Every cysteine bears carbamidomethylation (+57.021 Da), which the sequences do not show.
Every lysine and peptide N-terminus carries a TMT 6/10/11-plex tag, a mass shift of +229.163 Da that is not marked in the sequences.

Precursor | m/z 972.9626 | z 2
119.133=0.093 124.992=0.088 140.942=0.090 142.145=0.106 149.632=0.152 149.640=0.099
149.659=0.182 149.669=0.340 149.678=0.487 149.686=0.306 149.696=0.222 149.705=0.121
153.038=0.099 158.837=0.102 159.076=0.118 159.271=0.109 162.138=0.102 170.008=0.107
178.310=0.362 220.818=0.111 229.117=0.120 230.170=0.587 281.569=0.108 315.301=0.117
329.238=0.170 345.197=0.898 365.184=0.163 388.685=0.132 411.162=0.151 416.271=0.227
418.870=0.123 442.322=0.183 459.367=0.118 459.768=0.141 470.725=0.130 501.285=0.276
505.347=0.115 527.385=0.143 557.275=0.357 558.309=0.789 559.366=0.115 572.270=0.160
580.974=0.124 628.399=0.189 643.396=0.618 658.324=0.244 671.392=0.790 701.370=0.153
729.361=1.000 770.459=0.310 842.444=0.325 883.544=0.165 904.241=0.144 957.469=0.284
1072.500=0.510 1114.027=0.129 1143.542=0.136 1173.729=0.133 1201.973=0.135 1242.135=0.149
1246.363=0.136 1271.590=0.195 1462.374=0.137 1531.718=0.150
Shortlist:
1) DPDTAIDDAQVELDAQ 99%
Modifications: only the fixed ones
Error: -2.9 ppm
Share of listed intensity explained: 32%
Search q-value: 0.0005
Source protein: Annexin A5 (Anxa5, P48036)
Protein's organism: Mus musculus
Peptide ends: one end was not made by the enzyme
Order not fixed by the main ion series: P2-D3, V11-Q16
Peak annotations: tag ion = 230.17, b1 = 345.20, b3 = 557.28, b4 = 658.32, a5 = 701.37, b5 = 729.36, b6 = 842.44, b7 = 957.47, b8 = 1072.50, b9 = 1143.54, b10 = 1271.59

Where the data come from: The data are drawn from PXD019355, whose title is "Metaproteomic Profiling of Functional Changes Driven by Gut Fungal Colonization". Derived from Mus musculus. Experimental condition: material: jejunal tissue. Protease for the digest: trypsin. Fragmentation was carried out by HCD, with Orbitrap Fusion Lumos as the instrument.